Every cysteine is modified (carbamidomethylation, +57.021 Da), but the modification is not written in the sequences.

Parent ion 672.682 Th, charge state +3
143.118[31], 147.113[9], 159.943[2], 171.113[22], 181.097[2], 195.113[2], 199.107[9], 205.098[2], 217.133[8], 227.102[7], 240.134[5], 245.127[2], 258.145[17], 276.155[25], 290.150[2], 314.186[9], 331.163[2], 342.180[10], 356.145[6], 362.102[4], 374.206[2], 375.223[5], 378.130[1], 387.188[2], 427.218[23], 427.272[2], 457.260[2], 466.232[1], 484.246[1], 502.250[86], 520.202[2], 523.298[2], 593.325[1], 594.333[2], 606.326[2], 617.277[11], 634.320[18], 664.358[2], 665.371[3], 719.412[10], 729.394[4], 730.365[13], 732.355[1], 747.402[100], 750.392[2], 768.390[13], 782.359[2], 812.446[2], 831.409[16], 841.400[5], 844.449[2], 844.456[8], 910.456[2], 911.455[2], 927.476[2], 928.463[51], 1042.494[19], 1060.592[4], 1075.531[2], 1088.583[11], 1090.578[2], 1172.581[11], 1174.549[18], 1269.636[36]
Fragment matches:
- y1, 147.113
- internal PP, 195.113
- b2-NH3, 199.107
- internal GF, 205.098
- internal PF-CO, 217.133
- internal PE, 227.102
- internal PF, 245.127
- y2-H2O, 258.145
- y2, 276.155
- b3, 331.163
- internal PPF, 342.180
- internal PEE, 356.145
- b7^2, 374.206
- y3-H2O, 387.188
- internal PTLD, 427.218
- y4, 502.250
- b11^2, 593.325
- a6, 606.326
- y5, 617.277
- b6, 634.320
- a7, 719.412
- b7-H2O, 729.394
- y6, 730.365
- b7, 747.402
- y7, 831.409
- b8, 844.456
- y8-H2O, 910.456
- y8, 928.463
- y9, 1075.531
- b10, 1088.583
- y10, 1172.581
- y11, 1269.636
Ranking: {"KSDVGFLPPFPTLDPEEK": "99%"}
Mods: none
Calculated monoisotopic mass: 2015.0252 Da
Source protein: Afamin (AFM, P43652)
Location: 130-147
Precursor neutral mass: 2015.024 Da
Order not fixed by the main ion series: K1-D3, V4-F6, P15-E16

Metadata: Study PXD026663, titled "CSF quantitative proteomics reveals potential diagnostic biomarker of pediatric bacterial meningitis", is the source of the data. The sample analysed here came from Homo sapiens. The sample: material: cerebrospinal fluid. Peptides were produced with trypsin as the protease. Run on Q Exactive. Peaks come from MaxQuant's processed lists, in which most multiply charged fragments are given as 1+.